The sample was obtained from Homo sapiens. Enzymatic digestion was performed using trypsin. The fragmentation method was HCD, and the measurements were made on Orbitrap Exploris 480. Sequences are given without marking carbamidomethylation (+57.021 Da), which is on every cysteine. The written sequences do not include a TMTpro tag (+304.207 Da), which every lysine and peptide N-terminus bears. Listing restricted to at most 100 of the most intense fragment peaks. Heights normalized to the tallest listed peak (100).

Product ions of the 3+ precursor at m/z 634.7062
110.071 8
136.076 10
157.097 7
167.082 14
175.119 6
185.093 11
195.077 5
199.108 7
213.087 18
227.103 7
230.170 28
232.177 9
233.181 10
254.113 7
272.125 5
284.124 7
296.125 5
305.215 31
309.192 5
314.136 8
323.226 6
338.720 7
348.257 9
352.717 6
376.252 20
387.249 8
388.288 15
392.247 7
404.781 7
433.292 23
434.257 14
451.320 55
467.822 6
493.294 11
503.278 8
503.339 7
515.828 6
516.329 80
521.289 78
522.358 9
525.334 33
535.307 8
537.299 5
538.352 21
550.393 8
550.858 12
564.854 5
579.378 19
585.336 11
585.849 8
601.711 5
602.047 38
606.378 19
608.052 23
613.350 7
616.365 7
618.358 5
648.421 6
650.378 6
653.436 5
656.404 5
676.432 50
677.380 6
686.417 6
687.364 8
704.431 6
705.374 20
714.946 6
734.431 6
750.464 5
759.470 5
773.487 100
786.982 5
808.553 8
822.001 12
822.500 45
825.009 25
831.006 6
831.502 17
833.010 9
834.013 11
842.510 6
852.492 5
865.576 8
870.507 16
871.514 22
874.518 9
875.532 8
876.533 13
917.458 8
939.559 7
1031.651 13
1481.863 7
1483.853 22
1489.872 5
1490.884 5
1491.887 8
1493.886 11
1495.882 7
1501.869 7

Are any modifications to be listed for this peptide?
Yes, it carries phosphorylation on S5.

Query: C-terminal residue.
K (lysine).

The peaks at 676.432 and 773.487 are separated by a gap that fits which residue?
The two peaks differ by 97.055; this matches proline (P), residue mass 97.053.

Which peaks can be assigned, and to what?
305.215  intact tag
338.720  y4^2
348.257  a1
376.252  b1
387.249  y5^2
404.781  b2^2
433.292  b3^2
451.320  y1
516.329  b5-H3PO4^2
522.358  y2
564.854  b6-H3PO4^2
579.378  y3
602.047  precursor-H3PO4^3
676.432  y4
714.946  y9-H3PO4^2
773.487  y5
808.553  b2
842.510  y6-H3PO4
865.576  b3
939.559  y7-H3PO4
1031.651  b5-H3PO4

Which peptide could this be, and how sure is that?
AKGPS(ph)PPGAK (secure, 99%)

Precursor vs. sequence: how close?
The deviation from the calculated m/z of 634.7059 is +0.5 ppm.

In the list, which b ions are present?
b1, b2 and b3.

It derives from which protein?
ATPase WRNIP1 (WRNIP1, Q96S55), residues 61 to 70.